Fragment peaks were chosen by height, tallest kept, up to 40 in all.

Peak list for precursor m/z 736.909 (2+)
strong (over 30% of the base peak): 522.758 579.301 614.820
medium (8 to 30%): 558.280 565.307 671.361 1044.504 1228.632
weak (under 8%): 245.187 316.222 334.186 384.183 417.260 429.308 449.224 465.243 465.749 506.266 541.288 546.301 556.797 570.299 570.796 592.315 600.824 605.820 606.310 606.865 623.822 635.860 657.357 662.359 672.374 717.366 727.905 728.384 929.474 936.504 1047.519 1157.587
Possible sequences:
1. LFREPSQADIALL (high, 99%)
Modifications: none
Monoisotopic mass: 1471.8035 Da
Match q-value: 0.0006
Taxon: Bos taurus
Peptide ends: one end was not made by the enzyme
Stretches of unproven order: L1-R3, P5-A8
Peak assignments:
ion	m/z
y2	245.187
y3	316.222
b3	417.260
y4	429.308
b8²⁺	465.243
b9²⁺	522.758
b4	546.301
b10-H2O²⁺	570.299
b10-NH3²⁺	570.796
b10²⁺	579.301
b11-H2O²⁺	605.820
b11-NH3²⁺	606.310
b11²⁺	614.820
b12-H2O²⁺	662.359
b12²⁺	671.361
p-H2O²⁺	727.905
p-NH3²⁺	728.384
b8	929.474
b9	1044.504
b10	1157.587
b11	1228.632

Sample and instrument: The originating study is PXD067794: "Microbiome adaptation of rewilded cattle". Source species: Bos taurus. Sample conditions: material: feces; setting: rewilded free-ranging herd, forest and coastal foraging; extract: microbial cell protein, in-gel tryptic digest. The digestion used trypsin. What were the spectra measured on? timsTOF Pro.